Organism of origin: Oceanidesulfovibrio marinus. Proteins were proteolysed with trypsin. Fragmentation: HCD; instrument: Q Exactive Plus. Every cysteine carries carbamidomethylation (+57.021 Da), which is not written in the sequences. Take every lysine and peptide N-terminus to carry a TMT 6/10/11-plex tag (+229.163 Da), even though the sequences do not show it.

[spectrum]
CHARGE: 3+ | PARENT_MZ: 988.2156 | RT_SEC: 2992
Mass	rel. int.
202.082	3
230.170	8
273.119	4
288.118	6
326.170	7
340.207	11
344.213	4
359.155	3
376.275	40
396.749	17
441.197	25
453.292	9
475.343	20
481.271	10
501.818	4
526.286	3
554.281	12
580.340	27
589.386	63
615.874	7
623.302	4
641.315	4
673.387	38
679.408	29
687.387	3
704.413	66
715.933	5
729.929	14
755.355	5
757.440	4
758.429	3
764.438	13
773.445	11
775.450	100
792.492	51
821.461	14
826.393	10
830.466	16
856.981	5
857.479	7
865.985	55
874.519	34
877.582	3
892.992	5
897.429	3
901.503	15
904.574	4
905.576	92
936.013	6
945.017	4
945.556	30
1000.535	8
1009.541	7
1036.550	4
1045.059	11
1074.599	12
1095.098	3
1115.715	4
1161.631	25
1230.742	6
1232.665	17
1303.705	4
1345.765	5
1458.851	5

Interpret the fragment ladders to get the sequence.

The precursor, m/z 988.2156 with charge state 3+, has neutral mass 2961.625 Da.

y ladder as read from the C-terminus, with water plus a proton (19.018) as the base:
y1 376.275: +357.257 = K(+229.16)
y2 475.343: +99.068 = V
y3 589.386: +114.043 = N
y4 704.413: +115.027 = maybe D
y5 775.450: +71.037 = A
y6 874.519: +99.069 = V
y7 945.556: +71.037 = A
y8 1074.599: +129.043 = E
y9 1161.631: +87.032 = S
y10 1232.665: +71.034 = A
y11 1303.705: +71.040 = A
From the last y ion up to MH+: 1658.93 = an open gap

The b series goes from the N-terminus, and its starting value is a proton (1.007):
b1 344.213: +343.206 = N with the terminal +229.16
b2 481.271: +137.058 = H
b3 580.340: +99.069 = V
b4 679.408: +99.068 = V
b5 792.492: +113.084 = L/I
b6 905.576: +113.084 = L/I
b8 1115.715: +210.139 = a gap (could be L/I + P, in either order)
b9 1230.742: +115.027 = D
b10 1345.765: +115.023 = D
b11 1458.851: +113.086 = L/I

The complement of y 1303.705 lies 201.08 from b 1458.851: a gap (could be N + S, in either order)

That gives NHVVLL[210.139]DDL[201.08]AASEAVA[115.027]NVK; these steps do not settle the rest. L stands for leucine or isoleucine, which have the same mass.

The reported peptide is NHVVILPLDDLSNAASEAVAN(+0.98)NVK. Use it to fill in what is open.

210.139: PL, 210.137 by calculation
201.08: SN, 201.075 by calculation
115.027: N(+0.98), 115.027 by calculation
Calculated mass 2961.618 Da; observed 2961.625 Da.

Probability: 0.95
Fragment matches: int. SN = 202.082 | intact tag = 230.170 | int. SNA = 273.119 | int. ASE = 288.118 | int. PLD = 326.170 | b4²⁺ = 340.207 | b1 = 344.213 | int. AASE = 359.155 | y1 = 376.275 | b5²⁺ = 396.749 | int. PLDD = 441.197 | b6²⁺ = 453.292 | y2 = 475.343 | b2 = 481.271 | b7²⁺ = 501.818 | int. PLDDL = 554.281 | b3 = 580.340 | y3 = 589.386 | b9²⁺ = 615.874 | int. PLDDLS = 641.315 | b10²⁺ = 673.387 | b4 = 679.408 | y4-NH3 = 687.387 | y4 = 704.413 | b11²⁺ = 729.929 | y5-NH3 = 758.429 | b12-H2O²⁺ = 764.438 | b12²⁺ = 773.445 | y5 = 775.450 | b5 = 792.492 | b13-H2O²⁺ = 821.461 | b13²⁺ = 830.466 | b14-H2O²⁺ = 856.981 | b14-H2O²⁺ M+1 = 857.479 | b14²⁺ = 865.985 | y6 = 874.519 | a6 = 877.582 | b15-NH3²⁺ = 892.992 | b15²⁺ = 901.503 | b6 = 905.576 | b16-H2O²⁺ = 936.013 | b16²⁺ = 945.017 | y7 = 945.556 | b17-H2O²⁺ = 1000.535 | b17²⁺ = 1009.541 | b18-NH3²⁺ = 1036.550 | b18²⁺ = 1045.059 | y8 = 1074.599 | b8 = 1115.715 | y9 = 1161.631 | b9 = 1230.742 | y10 = 1232.665 | y11 = 1303.705 | b10 = 1345.765 | b11 = 1458.851